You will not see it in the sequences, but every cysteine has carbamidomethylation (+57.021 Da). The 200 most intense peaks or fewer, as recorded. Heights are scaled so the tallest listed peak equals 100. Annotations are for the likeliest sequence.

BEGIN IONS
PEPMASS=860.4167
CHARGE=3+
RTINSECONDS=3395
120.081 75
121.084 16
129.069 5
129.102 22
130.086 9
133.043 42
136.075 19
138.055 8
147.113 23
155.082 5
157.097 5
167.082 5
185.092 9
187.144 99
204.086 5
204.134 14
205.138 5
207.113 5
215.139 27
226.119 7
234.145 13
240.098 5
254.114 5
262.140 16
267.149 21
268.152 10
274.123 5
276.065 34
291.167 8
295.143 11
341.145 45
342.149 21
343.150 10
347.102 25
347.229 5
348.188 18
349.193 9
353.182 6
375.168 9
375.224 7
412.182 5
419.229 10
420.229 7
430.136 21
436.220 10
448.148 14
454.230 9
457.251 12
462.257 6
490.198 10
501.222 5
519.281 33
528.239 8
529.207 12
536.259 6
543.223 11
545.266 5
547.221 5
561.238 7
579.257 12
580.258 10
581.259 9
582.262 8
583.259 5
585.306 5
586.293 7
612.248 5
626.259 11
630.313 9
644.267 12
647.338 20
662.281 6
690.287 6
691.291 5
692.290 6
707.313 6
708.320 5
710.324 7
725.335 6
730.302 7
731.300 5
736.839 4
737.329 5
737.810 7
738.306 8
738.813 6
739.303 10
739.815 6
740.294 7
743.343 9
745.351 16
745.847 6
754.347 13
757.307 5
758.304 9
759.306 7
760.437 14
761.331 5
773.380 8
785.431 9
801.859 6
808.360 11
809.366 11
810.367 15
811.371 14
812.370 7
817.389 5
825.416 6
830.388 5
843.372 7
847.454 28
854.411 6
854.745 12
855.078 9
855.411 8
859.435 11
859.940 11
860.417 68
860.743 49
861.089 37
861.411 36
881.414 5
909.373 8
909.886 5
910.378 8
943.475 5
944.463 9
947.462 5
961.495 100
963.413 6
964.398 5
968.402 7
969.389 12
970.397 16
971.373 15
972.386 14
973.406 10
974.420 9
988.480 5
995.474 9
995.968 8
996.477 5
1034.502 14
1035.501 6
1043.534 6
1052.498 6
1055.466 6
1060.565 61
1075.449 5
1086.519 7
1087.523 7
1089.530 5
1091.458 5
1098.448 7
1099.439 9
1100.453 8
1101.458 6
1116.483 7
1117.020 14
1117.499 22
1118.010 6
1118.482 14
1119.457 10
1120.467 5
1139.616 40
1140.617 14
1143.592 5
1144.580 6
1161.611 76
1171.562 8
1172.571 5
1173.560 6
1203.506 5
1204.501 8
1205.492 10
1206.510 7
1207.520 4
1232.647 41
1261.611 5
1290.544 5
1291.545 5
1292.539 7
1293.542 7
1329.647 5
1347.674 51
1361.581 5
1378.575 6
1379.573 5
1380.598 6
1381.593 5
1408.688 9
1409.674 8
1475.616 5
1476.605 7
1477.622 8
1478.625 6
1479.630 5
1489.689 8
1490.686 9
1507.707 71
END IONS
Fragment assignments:
120.081  F immonium
121.084  F immonium isotope
129.102  y1-H2O
130.086  y1-NH3
136.075  Y immonium
147.113  y1
234.145  y2
347.229  y3
353.182  y6++
536.259  b9-H2O++
545.266  b9++
586.293  y10++
773.380  b13++
825.416  b7
854.411  parent-H2O+++
854.745  parent-NH3+++
855.078  parent-NH3+++ isotope
855.411  parent-NH3+++ 2nd isotope
860.417  parent+++
881.414  b15++
947.462  y8
988.480  b8
995.474  b17++
995.968  b17++ isotope
996.477  b17++ 2nd isotope
1034.502  y9
1035.501  y9 isotope
1052.498  b18++
1089.530  b9
1117.020  b19++
1171.562  y10
1172.571  y10 isotope
1173.560  b20++
1261.611  b11
1408.688  b12
1490.686  y13
Putative peptide: NLRPDTQYTATFHSELDNELSK (confidence 90%)
Formula: C111H171N31O40
Monoisotopic mass: 2578.2300 Da
Bonds covered: 14 of 21
Species: Dicentrarchus labrax
Order taken from the database: N1-Q7, A10-T11

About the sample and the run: Sampled organism(s): Dicentrarchus labrax. The sample: material: blood serum. The protease here was trypsin. The instrument was Orbitrap Exploris 480.